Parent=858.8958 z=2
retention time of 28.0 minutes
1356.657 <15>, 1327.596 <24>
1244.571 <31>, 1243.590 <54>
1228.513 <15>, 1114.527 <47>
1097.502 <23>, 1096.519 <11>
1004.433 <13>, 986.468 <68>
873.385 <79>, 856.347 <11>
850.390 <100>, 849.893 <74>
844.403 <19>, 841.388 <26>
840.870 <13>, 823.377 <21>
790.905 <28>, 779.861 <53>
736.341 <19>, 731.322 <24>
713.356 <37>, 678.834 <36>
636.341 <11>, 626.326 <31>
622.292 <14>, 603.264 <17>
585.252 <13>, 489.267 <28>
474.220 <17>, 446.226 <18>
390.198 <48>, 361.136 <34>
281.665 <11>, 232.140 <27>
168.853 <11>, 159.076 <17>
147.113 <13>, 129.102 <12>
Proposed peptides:
1. ASSDLEQLC(+57.02)SHVNEK (confidence 99%)
Elemental formula: C69H113N21O28S
Calculated monoisotopic mass: 1715.7785 Da
Cleavages seen: 13 of 14
Order not shown by the fragments: N13-E14
Fragment annotation:
* 129.10 = y1-H2O
* 147.11 = y1
* 159.08 = b2
* 361.14 = b4
* 390.20 = y3
* 446.23 = a5
* 474.22 = b5
* 489.27 = y4
* 585.25 = b6-H2O
* 603.26 = b6
* 622.29 = y10^2
* 626.33 = y5
* 678.83 = y11^2
* 713.36 = y6
* 731.32 = b7
* 736.34 = y12^2
* 779.86 = y13^2
* 823.38 = y14^2
* 844.40 = b8
* 849.89 = parent-H2O^2
* 850.39 = parent-NH3^2
* 873.39 = y7
* 986.47 = y8
* 1004.43 = b9
* 1096.52 = y9-H2O
* 1097.50 = y9-NH3
* 1114.53 = y9
* 1228.51 = b11
* 1327.60 = b12
* 1356.66 = y11

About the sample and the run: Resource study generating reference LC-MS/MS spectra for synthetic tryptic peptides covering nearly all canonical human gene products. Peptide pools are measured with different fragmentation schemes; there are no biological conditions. Sample conditions: run type: standard. Fragmentation by HCD. Source: synthetic peptides.